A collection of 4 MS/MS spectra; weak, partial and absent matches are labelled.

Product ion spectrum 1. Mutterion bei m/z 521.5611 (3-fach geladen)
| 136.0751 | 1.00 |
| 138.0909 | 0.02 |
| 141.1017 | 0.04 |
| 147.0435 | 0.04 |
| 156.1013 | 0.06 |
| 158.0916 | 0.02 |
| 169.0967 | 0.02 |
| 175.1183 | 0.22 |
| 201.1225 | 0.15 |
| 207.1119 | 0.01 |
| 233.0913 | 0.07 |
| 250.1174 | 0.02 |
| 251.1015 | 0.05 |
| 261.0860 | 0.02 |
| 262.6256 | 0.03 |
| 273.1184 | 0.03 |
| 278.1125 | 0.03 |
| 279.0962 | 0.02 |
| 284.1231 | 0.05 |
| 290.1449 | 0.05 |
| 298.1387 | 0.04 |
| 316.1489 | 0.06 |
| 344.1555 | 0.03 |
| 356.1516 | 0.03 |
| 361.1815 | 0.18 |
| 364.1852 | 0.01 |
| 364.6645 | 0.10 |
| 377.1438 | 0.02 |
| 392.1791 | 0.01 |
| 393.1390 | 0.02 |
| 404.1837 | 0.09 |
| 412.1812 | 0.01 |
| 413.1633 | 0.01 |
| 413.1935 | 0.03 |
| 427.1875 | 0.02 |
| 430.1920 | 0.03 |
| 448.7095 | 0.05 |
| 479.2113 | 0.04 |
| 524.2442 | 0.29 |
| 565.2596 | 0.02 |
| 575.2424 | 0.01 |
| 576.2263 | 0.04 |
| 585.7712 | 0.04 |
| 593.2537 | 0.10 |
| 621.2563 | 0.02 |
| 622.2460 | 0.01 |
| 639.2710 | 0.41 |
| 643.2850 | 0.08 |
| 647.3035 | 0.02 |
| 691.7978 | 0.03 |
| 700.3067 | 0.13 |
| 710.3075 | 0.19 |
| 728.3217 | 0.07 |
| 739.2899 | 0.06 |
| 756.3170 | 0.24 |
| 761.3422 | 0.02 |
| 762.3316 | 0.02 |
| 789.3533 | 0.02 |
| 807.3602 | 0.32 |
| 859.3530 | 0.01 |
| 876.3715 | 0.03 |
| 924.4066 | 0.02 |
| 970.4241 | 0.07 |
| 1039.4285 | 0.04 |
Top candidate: YNDK[+72.0211]YPADYADR 75%
Peak labels: 136.08 [Y immonium], 141.10 [internal PA-CO], 158.09 [y1-NH3], 169.10 [internal PA], 175.12 [y1], 250.12 [a2], 251.10 [internal DY-CO], 261.09 [b2-NH3], 262.63 [y4^2+], 273.12 [y2-NH3], 278.11 [b2], 279.10 [internal DY], 284.12 [internal PAD], 290.14 [y2], 316.15 [internal DK[+72.0211]], 344.16 [y3-NH3], 361.18 [y3], 364.19 [internal K[+72.0211]Y], 393.14 [b3], 404.18 [y7^2+], 427.19 [b6^2+], 430.19 [internal NDK[+72.0211]], 479.21 [internal DK[+72.0211]Y], 524.24 [y4], 565.26 [a4], 575.24 [b4-H2O], 576.23 [b4-NH3], 585.77 [y9^2+], 593.25 [b4], 621.26 [y5-H2O], 622.25 [y5-NH3], 639.27 [y5], 643.29 [y10^2+], 691.80 [y11-NH3^2+], 700.31 [y11^2+], 710.31 [y6], 728.32 [a5], 739.29 [b5-NH3], 756.32 [b5], 789.35 [y7-H2O], 807.36 [y7], 924.41 [b7], 970.42 [y8], 1039.43 [b8]

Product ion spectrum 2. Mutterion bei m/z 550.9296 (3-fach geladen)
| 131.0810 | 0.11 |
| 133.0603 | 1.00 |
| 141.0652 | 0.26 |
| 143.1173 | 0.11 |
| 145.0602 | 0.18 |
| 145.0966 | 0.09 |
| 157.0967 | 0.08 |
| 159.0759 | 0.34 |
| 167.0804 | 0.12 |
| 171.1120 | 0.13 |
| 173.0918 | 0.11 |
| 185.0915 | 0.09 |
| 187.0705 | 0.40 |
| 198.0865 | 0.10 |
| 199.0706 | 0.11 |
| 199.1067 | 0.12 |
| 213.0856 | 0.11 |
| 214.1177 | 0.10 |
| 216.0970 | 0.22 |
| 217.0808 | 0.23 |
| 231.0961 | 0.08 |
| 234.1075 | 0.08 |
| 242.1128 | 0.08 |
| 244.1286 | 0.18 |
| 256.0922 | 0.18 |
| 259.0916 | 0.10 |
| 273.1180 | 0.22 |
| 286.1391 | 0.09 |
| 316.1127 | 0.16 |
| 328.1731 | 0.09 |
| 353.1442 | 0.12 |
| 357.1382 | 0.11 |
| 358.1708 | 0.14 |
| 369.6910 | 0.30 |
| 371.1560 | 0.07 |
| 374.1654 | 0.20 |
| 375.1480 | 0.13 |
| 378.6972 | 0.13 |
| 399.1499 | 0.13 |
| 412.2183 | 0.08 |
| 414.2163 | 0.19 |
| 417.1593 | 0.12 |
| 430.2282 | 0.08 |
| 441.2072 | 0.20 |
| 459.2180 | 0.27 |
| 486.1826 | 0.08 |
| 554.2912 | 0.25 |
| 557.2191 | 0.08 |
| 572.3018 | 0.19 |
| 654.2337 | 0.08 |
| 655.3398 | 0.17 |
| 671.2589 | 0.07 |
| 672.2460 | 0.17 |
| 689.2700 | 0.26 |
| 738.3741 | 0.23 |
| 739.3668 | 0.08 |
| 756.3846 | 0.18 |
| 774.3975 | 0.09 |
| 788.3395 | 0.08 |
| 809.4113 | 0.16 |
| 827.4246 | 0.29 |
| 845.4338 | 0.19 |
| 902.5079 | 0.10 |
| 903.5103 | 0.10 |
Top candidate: SGVNTLTTAVGEETGTN 99%
Bonds covered: 9 of 16; Protein: Uncharacterized protein (NVIE_016740, A0A060HS03); Cleavage: one end was not made by the enzyme
Peak labels: 131.08 [internal TG-CO], 133.06 [y1], 141.07 [internal TG-H2O], 143.12 [internal AV-CO], 145.06 [b2], 145.10 [internal TA-CO], 157.10 [internal GV], 159.08 [internal TG], 171.11 [internal AV], 173.09 [internal TA], 187.07 [internal GE], 213.09 [internal ET-H2O], 214.12 [internal VN], 216.10 [y2-H2O], 217.08 [y2-NH3], 231.10 [internal ET], 234.11 [y2], 244.13 [b3], 259.09 [internal EE], 273.12 [y3-H2O], 286.14 [internal VGE], 316.11 [internal GEE], 358.17 [b4], 374.17 [y4-H2O], 375.15 [y4-NH3], 417.16 [internal GEET], 430.23 [internal NTLT], 441.21 [b5-H2O], 459.22 [b5], 554.29 [b6-H2O], 572.30 [b6], 655.34 [b7-H2O], 689.27 [y7-H2O], 756.38 [b8-H2O], 774.40 [b8], 788.34 [y8-H2O], 827.42 [b9-H2O], 845.43 [b9]

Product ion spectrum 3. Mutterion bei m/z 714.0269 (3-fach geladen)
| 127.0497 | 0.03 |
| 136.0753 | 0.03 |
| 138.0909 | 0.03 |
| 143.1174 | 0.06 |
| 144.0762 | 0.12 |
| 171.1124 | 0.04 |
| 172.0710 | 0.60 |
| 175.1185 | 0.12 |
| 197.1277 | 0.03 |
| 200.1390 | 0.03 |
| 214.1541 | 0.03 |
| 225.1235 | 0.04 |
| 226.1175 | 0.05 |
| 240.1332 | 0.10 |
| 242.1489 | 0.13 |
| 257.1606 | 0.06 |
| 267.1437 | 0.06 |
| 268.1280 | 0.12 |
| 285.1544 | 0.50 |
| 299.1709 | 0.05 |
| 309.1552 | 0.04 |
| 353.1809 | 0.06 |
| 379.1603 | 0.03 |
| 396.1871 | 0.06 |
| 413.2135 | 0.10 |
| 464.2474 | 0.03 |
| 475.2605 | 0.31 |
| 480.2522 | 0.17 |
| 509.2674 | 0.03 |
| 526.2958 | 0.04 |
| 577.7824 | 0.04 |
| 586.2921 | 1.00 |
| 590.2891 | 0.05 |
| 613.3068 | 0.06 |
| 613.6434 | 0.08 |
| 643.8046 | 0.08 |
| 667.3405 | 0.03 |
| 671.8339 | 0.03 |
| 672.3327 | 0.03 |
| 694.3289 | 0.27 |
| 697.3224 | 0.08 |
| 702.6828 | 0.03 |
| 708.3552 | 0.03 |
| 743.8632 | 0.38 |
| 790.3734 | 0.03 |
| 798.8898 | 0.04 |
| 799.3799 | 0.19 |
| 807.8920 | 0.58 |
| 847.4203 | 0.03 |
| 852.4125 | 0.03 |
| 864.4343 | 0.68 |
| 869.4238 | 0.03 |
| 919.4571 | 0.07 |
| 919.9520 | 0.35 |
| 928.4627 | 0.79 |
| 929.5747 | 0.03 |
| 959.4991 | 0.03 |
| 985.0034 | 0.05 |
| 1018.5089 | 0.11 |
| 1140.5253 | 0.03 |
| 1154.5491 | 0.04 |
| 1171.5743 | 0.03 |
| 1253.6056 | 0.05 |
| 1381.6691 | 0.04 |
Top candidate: NGIQLQVTDPDRNVDTAQR 99%
Bonds covered: 13 of 18; Protein: Uncharacterized protein (NVIE_016740, A0A060HS03); Cleavage: one end was not made by the enzyme
Peak labels: 143.12 [internal GI-CO], 144.08 [a2], 171.11 [internal GI], 172.07 [b2], 175.12 [y1], 214.15 [internal IQ-CO], 242.15 [internal IQ], 257.16 [a3], 267.14 [b3-H2O], 268.13 [b3-NH3], 285.15 [b3], 299.17 [internal GIQ], 396.19 [b4-NH3], 413.21 [b4], 475.26 [y4], 480.25 [y8^2+], 509.27 [b5-NH3], 526.30 [b5], 577.78 [y10-NH3^2+], 586.29 [y10^2+], 590.29 [y5], 643.80 [y11^2+], 672.33 [y6-NH3], 694.33 [y12^2+], 697.32 [internal PDRNVD], 708.36 [parent-NH3^3+], 743.86 [y13^2+], 798.89 [y14-H2O^2+], 799.38 [y14-NH3^2+], 807.89 [y14^2+], 864.43 [y15^2+], 919.46 [b17^2+], 919.95 [y16-NH3^2+], 928.46 [y16^2+], 959.50 [y8], 985.00 [y17^2+], 1154.55 [y10-NH3], 1171.57 [y10]

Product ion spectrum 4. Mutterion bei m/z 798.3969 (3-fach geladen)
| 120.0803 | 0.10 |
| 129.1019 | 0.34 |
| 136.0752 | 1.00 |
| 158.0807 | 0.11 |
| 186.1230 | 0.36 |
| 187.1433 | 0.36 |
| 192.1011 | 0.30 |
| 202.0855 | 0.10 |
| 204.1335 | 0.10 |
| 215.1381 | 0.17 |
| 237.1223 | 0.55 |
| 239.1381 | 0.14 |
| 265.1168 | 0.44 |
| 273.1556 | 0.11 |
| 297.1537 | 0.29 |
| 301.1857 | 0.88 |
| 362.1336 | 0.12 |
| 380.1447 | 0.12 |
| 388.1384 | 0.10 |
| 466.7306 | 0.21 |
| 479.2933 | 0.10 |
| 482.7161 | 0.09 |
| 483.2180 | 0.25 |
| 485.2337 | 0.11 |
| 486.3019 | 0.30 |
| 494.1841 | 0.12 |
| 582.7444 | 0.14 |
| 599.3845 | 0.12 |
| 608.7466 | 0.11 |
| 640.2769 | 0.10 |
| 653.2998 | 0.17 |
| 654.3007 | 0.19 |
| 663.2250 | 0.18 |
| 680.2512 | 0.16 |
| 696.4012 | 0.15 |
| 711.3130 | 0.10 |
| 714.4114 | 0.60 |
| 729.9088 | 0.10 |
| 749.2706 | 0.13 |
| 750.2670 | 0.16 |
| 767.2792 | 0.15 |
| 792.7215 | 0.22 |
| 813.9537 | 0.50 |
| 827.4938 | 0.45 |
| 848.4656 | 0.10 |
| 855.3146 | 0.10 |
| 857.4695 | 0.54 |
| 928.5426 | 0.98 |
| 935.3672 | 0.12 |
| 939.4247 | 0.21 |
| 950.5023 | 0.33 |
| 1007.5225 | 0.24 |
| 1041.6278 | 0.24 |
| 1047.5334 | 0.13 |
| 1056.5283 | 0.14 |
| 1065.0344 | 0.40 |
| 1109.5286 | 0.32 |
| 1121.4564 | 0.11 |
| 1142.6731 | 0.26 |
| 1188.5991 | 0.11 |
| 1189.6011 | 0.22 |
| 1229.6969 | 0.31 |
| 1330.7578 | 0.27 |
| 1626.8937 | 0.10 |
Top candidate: YTDNGESPAQTSTITIS[+27.9949]IGKPGK 90%
Bonds covered: 17 of 22; Protein: Uncharacterized protein (NVIE_016740, A0A060HS03)
Peak labels: 129.10 [y1-H2O], 136.08 [Y immonium], 186.12 [y2-H2O], 187.14 [internal TI-CO], 204.13 [y2], 215.14 [internal TI], 237.12 [a2], 265.12 [b2], 297.15 [internal PAQ], 301.19 [y3], 362.13 [b3-H2O], 380.14 [b3], 485.23 [internal PAQTS], 486.30 [y5], 494.18 [b4], 599.38 [y6], 663.23 [b6-NH3], 680.25 [b6], 696.40 [y7-H2O], 714.41 [y7], 729.91 [y14^2+], 749.27 [b7-H2O], 767.28 [b7], 792.72 [parent-NH3^3+], 813.95 [y16^2+], 827.49 [y8], 848.47 [y17-H2O^2+], 857.47 [y17^2+], 928.54 [y9], 935.37 [b9], 950.50 [y19^2+], 1007.52 [y20^2+], 1041.63 [y10], 1056.53 [y21-NH3^2+], 1065.03 [y21^2+], 1142.67 [y11], 1229.70 [y12], 1330.76 [y13], 1626.89 [y16]

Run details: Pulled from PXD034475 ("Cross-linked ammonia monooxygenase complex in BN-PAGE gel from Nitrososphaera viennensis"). This sample is of Nitrososphaera viennensis EN76 origin. Sample conditions: strain: EN76; material: membrane protein complex (ammonia monooxygenase band); treatment: DSSO cross-linking; medium: freshwater medium with ammonium chloride and pyruvate, continuous culture; extract: DDM membrane extract, BN-PAGE band 7. Enzyme used for proteolysis: trypsin. Tandem mass spectra were obtained on Q Exactive HF by means of HCD fragmentation.